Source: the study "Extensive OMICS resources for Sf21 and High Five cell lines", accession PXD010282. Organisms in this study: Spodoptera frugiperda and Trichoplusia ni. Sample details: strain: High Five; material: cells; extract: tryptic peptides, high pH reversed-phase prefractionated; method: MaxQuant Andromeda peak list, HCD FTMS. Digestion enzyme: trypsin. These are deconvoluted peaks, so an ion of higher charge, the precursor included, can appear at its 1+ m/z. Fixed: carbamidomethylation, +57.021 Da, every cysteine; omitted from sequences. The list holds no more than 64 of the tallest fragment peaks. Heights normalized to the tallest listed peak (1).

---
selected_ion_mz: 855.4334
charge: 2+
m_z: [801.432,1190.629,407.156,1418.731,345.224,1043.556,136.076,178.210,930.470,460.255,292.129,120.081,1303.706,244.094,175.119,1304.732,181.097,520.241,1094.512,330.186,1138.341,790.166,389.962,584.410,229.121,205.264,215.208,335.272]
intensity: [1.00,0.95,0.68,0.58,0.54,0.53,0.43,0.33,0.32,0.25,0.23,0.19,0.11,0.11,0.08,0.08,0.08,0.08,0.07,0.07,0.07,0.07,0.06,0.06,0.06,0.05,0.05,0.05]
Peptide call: YQDIFLEPMLN[Deamidated]GLR
How sure: 0.99
Calculated mass: 1708.8494 Da
Precursor mass error: +1.6 ppm
Explained intensity: 85%
Bonds covered: 9 of 13
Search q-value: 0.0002
Residues whose order the peaks leave open: Y1-Q2, P8-L10, G12-L13
Explained peaks:
m/z 120.08: Imm-F
m/z 136.08: Imm-Y
m/z 175.12: y1
m/z 244.09: internal QD
m/z 292.13: b2
m/z 345.22: y3
m/z 407.16: b3
m/z 460.26: y4
m/z 520.24: b4
m/z 801.43: y7
m/z 930.47: y8
m/z 1043.56: y9
m/z 1190.63: y10
m/z 1303.71: y11
m/z 1418.73: y12